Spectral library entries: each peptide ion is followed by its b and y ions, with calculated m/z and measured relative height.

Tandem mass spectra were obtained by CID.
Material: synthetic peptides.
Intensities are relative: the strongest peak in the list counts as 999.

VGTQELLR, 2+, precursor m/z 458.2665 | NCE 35
(157.0972;78) <b2>
(175.1190;241) <y1>
(258.1448;129) <b3>
(288.2030;306) <y2>
(329.6978;73) <y5^2+>
(380.2216;999) <y6^2+>
(386.2034;95) <b4>
(401.2871;314) <y3>
(408.7323;79) <y7^2+>
(515.2460;100) <b5>
(530.3297;592) <y4>
(628.3301;83) <b6>
(658.3882;394) <y5>
(741.4141;212) <b7>
(759.4359;288) <y6>
(816.4574;472) <y7>

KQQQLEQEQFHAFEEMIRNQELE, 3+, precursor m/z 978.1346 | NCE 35
(378.2060;20) <b6^2+>
(385.2194;54) <b3>
(390.1871;37) <y3>
(442.2352;35) <b7^2+>
(451.2405;41) <y7^2+>
(513.2780;77) <b4>
(518.2457;61) <y4>
(581.2820;18) <y9^2+>
(626.3621;129) <b5>
(632.2886;62) <y5>
(644.3200;88) <b10^2+>
(712.8495;683) <b11^2+>
(719.3376;113) <y11^2+>
(748.3680;759) <b12^2+>
(755.4046;269) <b6>
(788.3897;727) <y6>
(821.9023;538) <b13^2+>
(823.3856;510) <y13^2+>
(883.4632;197) <b7>
(886.4235;999) <b14^2+>
(896.9198;308) <y14^2+>
(901.4738;396) <y7>
(950.9448;707) <b15^2+>
(1012.5058;245) <b8>
(1016.4651;525) <b16^2+>
(1025.4703;151) <y16^2+>
(1032.5143;429) <y8>
(1073.0071;561) <b17^2+>
(1089.4996;171) <y17^2+>
(1140.5643;193) <b9>
(1151.0576;544) <b18^2+>
(1154.0210;230) <y18^2+>
(1161.5569;517) <y9>
(1208.0791;164) <b19^2+>
(1210.5630;313) <y19^2+>
(1272.1084;459) <b20^2+>
(1274.5923;375) <y20^2+>
(1287.6328;329) <b10>
(1290.5995;439) <y10>
(1336.6298;601) <b21^2+>
(1338.6216;771) <y21^2+>
(1393.1718;321) <b22^2+>
(1402.6509;147) <y22^2+>
(1424.6917;78) <b11>
(1437.6678;666) <y11>
(1495.7288;35) <b12>
(1508.7050;412) <y12>
(1642.7972;23) <b13>
(1645.7639;132) <y13>
(1792.8323;15) <y14>
(1900.8824;3) <b15>
(1920.8909;7) <y15>

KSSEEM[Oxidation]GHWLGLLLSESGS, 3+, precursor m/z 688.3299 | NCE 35
(216.1343;2) <b2>
(250.1034;29) <y3>
(281.1294;4) <b5^2+>
(303.1663;3) <b3>
(379.1460;21) <y4>
(383.1578;5) <b7^2+>
(432.2089;11) <b4>
(451.6873;23) <b8^2+>
(466.1780;115) <y5>
(544.7269;57) <b9^2+>
(561.2515;85) <b5>
(579.2620;125) <y6>
(601.2690;126) <b10^2+>
(629.7797;78) <b11^2+>
(678.3513;39) <y13^2+>
(686.3217;1) <b12^2+>
(692.3461;9) <y7>
(708.2869;10) <b6>
(742.8638;459) <b13^2+>
(751.8690;12) <y14^2+>
(765.3083;9) <b7>
(799.4058;999) <b14^2+>
(805.4302;33) <y8>
(816.3903;14) <y15^2+>
(842.9218;360) <b15^2+>
(862.4517;56) <y9>
(880.9116;12) <y16^2+>
(902.3672;48) <b8>
(907.4431;818) <b16^2+>
(924.4276;32) <y17^2+>
(950.9591;723) <b17^2+>
(967.9437;40) <y18^2+>
(975.5357;30) <y10>
(979.4698;307) <b18^2+>
(1088.4465;7) <b9>
(1161.6150;3) <y11>
(1201.5306;5) <b10>
(1258.5521;1) <b11>
(1298.6740;1) <y12>
(1355.6954;1) <y13>
(1371.6361;3) <b12>
(1484.7202;1) <b13>

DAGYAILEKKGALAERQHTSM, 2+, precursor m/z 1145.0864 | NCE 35
(338.1380;2) <y3>
(407.1561;15) <b4>
(475.1969;34) <y4>
(478.1932;96) <b5>
(545.3006;5) <b10^2+>
(572.2824;12) <y10^2+>
(591.2773;77) <b6>
(603.2555;3) <y5>
(609.3299;9) <b12^2+>
(664.8406;30) <y12^2+>
(701.3904;5) <b14^2+>
(704.3614;50) <b7>
(728.8881;29) <y13^2+>
(759.3566;226) <y6>
(793.4094;33) <y14^2+>
(833.4039;235) <b8>
(843.9623;42) <b16^2+>
(849.9514;83) <y15^2+>
(888.3992;106) <y7>
(906.4935;90) <y16^2+>
(907.9916;33) <b17^2+>
(942.0120;81) <y17^2+>
(959.4363;258) <y8>
(961.4989;70) <b9>
(976.5211;289) <b18^2+>
(1023.5437;37) <y18^2+>
(1027.0449;172) <b19^2+>
(1052.0544;145) <y19^2+>
(1070.5609;318) <b20^2+>
(1072.5204;182) <y9>
(1087.5730;999) <y20^2+>
(1089.5939;276) <b10>
(1143.5575;4) <y10>
(1146.6154;2) <b11>
(1200.5790;766) <y11>
(1217.6525;64) <b12>
(1328.6740;432) <y12>
(1330.7366;135) <b13>
(1401.7737;52) <b14>
(1456.7689;374) <y13>
(1530.8163;148) <b15>
(1585.8115;140) <y14>
(1686.9174;54) <b16>
(1698.8955;151) <y15>
(1811.9796;44) <y16>
(1814.9760;75) <b17>
(1883.0167;10) <y17>

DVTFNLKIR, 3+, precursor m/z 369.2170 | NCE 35
(175.1190;1) <y1>
(215.1026;106) <b2>
(265.1947;1) <y4^2+>
(288.2030;2) <y2>
(316.1503;8) <b3>
(322.2161;5) <y5^2+>
(395.7503;70) <y6^2+>
(416.2980;1) <y3>
(446.2742;999) <y7^2+>
(495.8084;2) <y8^2+>
(643.4250;1) <y5>
(690.3457;1) <b6>
(790.4934;1) <y6>
(818.4407;1) <b7>

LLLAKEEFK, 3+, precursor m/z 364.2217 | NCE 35
(147.1128;6) <y1>
(212.1155;1) <y3^2+>
(227.1754;225) <b2>
(270.1994;1) <b5^2+>
(276.6368;5) <y4^2+>
(294.1812;47) <y2>
(334.7207;3) <b6^2+>
(340.2595;15) <b3>
(340.6843;15) <y5^2+>
(376.2029;70) <y6^2+>
(399.2420;6) <b7^2+>
(411.2966;1) <b4>
(423.2238;6) <y3>
(432.7449;999) <y7^2+>
(472.7762;1) <b8^2+>
(489.2870;234) <y8^2+>
(539.3915;2) <b5>
(552.2664;7) <y4>
(668.4341;1) <b6>
(680.3614;6) <y5>
(751.3985;3) <y6>
(797.4767;1) <b7>

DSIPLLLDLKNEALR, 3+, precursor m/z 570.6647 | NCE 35
(175.1190;8) <y1>
(203.0663;16) <b2>
(288.2030;11) <y2>
(301.6665;4) <y5^2+>
(316.1503;40) <b3>
(359.2401;8) <y3>
(365.7140;3) <y6^2+>
(413.2031;3) <b4>
(422.2560;12) <y7^2+>
(488.2827;5) <y4>
(526.2871;12) <b5>
(536.3115;23) <y9^2+>
(592.8535;12) <y10^2+>
(602.3256;10) <y5>
(639.3712;5) <b6>
(649.3956;12) <y11^2+>
(676.3770;6) <b12^2+>
(697.9219;999) <y12^2+>
(711.8956;1) <b13^2+>
(730.4206;6) <y6>
(752.4553;2) <b7>
(754.4639;78) <y13^2+>
(768.4376;3) <b14^2+>
(797.9800;4) <y14^2+>
(843.5047;2) <y7>
(867.4822;2) <b8>
(958.5316;1) <y8>
(980.5663;1) <b9>
(1108.6613;1) <b10>
(1222.7042;1) <b11>

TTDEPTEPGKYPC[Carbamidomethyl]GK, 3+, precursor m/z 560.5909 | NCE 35
(203.1026;49) <b2>
(204.1343;5) <y2>
(231.1125;1) <y4^2+>
(312.6441;3) <y5^2+>
(318.1296;12) <b3>
(364.1649;1) <y3>
(376.6916;2) <y6^2+>
(405.2024;2) <y7^2+>
(447.1722;38) <b4>
(453.7287;93) <y8^2+>
(461.2177;10) <y4>
(518.2501;7) <y9^2+>
(528.7458;16) <b10^2+>
(544.2249;4) <b5>
(568.7739;5) <y10^2+>
(610.2775;5) <b11^2+>
(617.3002;170) <y11^2+>
(624.2810;9) <y5>
(645.2726;2) <b6>
(681.8215;111) <y12^2+>
(739.3350;999) <y13^2+>
(752.3760;5) <y6>
(767.3300;4) <b14^2+>
(774.3152;9) <b7>
(789.8589;55) <y14^2+>
(809.3975;2) <y7>
(871.3680;1) <b8>
(906.4502;18) <y8>
(928.3894;1) <b9>
(1035.4928;1) <y9>
(1056.4844;1) <b10>
(1136.5405;1) <y10>
(1219.5477;1) <b11>
(1233.5933;1) <y11>

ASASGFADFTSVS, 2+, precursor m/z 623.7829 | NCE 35
(205.1183;128) <y2>
(230.1135;69) <b3>
(292.1503;33) <y3>
(317.1456;244) <b4>
(374.1670;147) <b5>
(393.1980;59) <y4>
(521.2354;983) <b6>
(540.2664;486) <y5>
(592.2725;999) <b7>
(655.2933;367) <y6>
(707.2995;524) <b8>
(726.3304;830) <y7>
(854.3679;64) <b9>
(873.3989;168) <y8>
(930.4203;222) <y9>
(955.4156;46) <b10>
(1017.4524;246) <y10>
(1042.4476;397) <b11>
(1088.4895;79) <y11>
(1141.5160;130) <b12>
(1175.5215;13) <y12>

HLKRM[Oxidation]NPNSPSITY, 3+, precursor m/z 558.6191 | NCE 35
(182.0812;76) <y1>
(251.1503;5) <b2>
(268.1768;1) <b4^2+>
(283.1288;145) <y2>
(341.6945;1) <b5^2+>
(379.2452;3) <b3>
(396.2129;4) <y3>
(398.7160;5) <b6^2+>
(447.2423;1) <b7^2+>
(483.2449;32) <y4>
(504.2638;7) <b8^2+>
(535.3463;5) <b4>
(547.7798;24) <b9^2+>
(580.2977;8) <y5>
(596.3062;4) <b10^2+>
(639.8222;41) <b11^2+>
(648.3061;2) <y11^2+>
(667.3297;3) <y6>
(682.3817;19) <b5>
(696.3643;617) <b12^2+>
(712.3536;2) <y12^2+>
(746.8881;999) <b13^2+>
(768.8956;3) <y13^2+>
(781.3727;1) <y7>
(796.4247;1) <b6>
(878.4254;1) <y8>
(992.4683;1) <y9>
(1007.5203;1) <b8>

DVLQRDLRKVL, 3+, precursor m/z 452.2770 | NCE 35
(132.1019;9) <y1>
(180.1363;1) <y3^2+>
(215.1026;30) <b2>
(231.1703;13) <y2>
(258.1868;13) <y4^2+>
(306.6768;4) <b5^2+>
(314.7289;999) <y5^2+>
(328.1867;5) <b3>
(359.2653;4) <y3>
(364.1903;2) <b6^2+>
(372.2423;13) <y6^2+>
(420.7323;7) <b7^2+>
(450.2929;1) <y7^2+>
(456.2453;2) <b4>
(514.3222;52) <y8^2+>
(515.3664;51) <y4>
(562.8304;63) <b9^2+>
(570.8642;409) <y9^2+>
(612.3464;78) <b5>
(612.3646;78) <b10^2+>
(620.3984;3) <y10^2+>
(628.4504;7) <y5>
(727.3734;400) <b6>
(743.4774;2) <y6>
(899.5785;1) <y7>

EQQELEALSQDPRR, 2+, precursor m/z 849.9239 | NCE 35
(258.1085;30) <b2>
(331.2201;5) <y2>
(386.1670;34) <b3>
(428.2728;999) <y3>
(436.2408;4) <y7^2+>
(471.7594;33) <y8^2+>
(515.2096;21) <b4>
(536.2807;11) <y9^2+>
(543.2997;47) <y4>
(592.8228;71) <y10^2+>
(628.2937;55) <b5>
(657.3441;23) <y11^2+>
(671.3583;16) <y5>
(721.3734;54) <y12^2+>
(757.3363;95) <b6>
(758.3904;82) <y6>
(785.4026;345) <y13^2+>
(828.3734;121) <b7>
(871.4744;33) <y7>
(941.4575;231) <b8>
(942.5115;208) <y8>
(1028.4895;46) <b9>
(1071.5542;30) <y9>
(1156.5481;30) <b10>
(1184.6382;19) <y10>
(1271.5750;245) <b11>
(1524.7289;48) <b13>

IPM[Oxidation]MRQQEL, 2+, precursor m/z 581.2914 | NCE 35
(211.1441;13) <b2>
(261.1445;7) <y2>
(323.1642;1) <b5^2+>
(337.1850;1) <y5^2+>
(358.1795;9) <b3>
(387.1935;4) <b6^2+>
(389.2031;4) <y3>
(451.2228;37) <b7^2+>
(476.2230;23) <y7^2+>
(489.2200;8) <b4>
(515.7441;302) <b8^2+>
(524.7493;999) <y8^2+>
(645.3211;25) <b5>
(673.3628;30) <y5>
(773.3797;22) <b6>
(804.4033;56) <y6>
(901.4382;51) <b7>
(951.4387;66) <y7>
(1030.4808;5) <b8>
(1048.4915;24) <y8>

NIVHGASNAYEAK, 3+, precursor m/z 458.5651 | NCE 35
(147.1128;3) <y1>
(174.0999;1) <y3^2+>
(218.1499;20) <y2>
(228.1343;73) <b2>
(232.6344;1) <b4^2+>
(255.6316;10) <y4^2+>
(261.1452;1) <b5^2+>
(291.1501;9) <y5^2+>
(296.6637;4) <b6^2+>
(327.2027;5) <b3>
(340.1797;5) <b7^2+>
(347.1925;22) <y3>
(348.1716;23) <y6^2+>
(391.6876;18) <y7^2+>
(397.2012;19) <b8^2+>
(427.2061;11) <y8^2+>
(432.7198;35) <b9^2+>
(464.2616;2) <b4>
(510.2558;114) <y4>
(514.2514;7) <b10^2+>
(524.2463;17) <y10^2+>
(573.7805;999) <y11^2+>
(578.7727;39) <b11^2+>
(581.2930;44) <y5>
(592.3202;12) <b6>
(614.2913;4) <b12^2+>
(630.3226;32) <y12^2+>
(679.3522;12) <b7>
(695.3359;15) <y6>
(782.3679;11) <y7>
(793.3951;6) <b8>
(853.4050;1) <y8>
(864.4323;6) <b9>
(910.4265;10) <y9>
(1027.4956;1) <b10>